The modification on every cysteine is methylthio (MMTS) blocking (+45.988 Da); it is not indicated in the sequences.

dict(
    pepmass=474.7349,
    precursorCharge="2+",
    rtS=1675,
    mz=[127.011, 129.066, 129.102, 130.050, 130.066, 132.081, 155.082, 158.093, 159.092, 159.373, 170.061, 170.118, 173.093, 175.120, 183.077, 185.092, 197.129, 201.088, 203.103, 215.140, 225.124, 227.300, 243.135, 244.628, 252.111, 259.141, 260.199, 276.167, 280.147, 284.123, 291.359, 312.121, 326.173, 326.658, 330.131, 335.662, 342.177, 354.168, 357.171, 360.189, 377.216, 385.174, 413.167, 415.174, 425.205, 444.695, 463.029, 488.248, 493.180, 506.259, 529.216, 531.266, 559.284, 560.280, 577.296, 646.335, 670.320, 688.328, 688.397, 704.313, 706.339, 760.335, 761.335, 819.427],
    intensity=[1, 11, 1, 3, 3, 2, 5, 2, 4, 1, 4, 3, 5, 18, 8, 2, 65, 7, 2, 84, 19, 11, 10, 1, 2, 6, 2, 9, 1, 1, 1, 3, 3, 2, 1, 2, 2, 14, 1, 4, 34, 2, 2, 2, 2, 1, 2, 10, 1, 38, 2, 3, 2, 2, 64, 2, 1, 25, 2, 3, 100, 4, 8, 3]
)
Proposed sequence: EIEAETTR - very strong, 99%
Chemical formula: C38H65N11O17
Share of listed intensity explained: 74%
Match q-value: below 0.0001
Residues the ladder does not order: none
Peaks accounted for: 175.120 y1; 276.167 y2; 377.216 y3; 506.259 y4; 577.296 y5; 706.339 y6; 819.427 y7; 243.135 b2; 158.093 y1-NH3; 259.141 y2-NH3; 360.189 y3-NH3; 488.248 y4-H2O; 244.628 y4-H2O++; 559.284 y5-H2O; 280.147 y5-H2O++; 688.328 y6-H2O; 225.124 b2-H2O; 354.168 b3-H2O; 425.205 b4-H2O; 215.140 a2; 173.093 internal EA-CO; 183.077 internal EA-H2O; 185.092 internal TT-H2O; 201.088 internal EA; 203.103 internal TT; 312.121 internal EAE-H2O; 330.131 internal EAE

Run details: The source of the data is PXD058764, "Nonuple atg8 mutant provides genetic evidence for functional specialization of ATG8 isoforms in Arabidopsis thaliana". Taxon: Arabidopsis thaliana. The sample: strain: Col-0; material: seedlings, 7-day-old; extract: streptavidin pull-down of biotinylated proteins, on-bead trypsin digest. Digested with trypsin. Fragmentation: HCD; instrument: Orbitrap Exploris 480.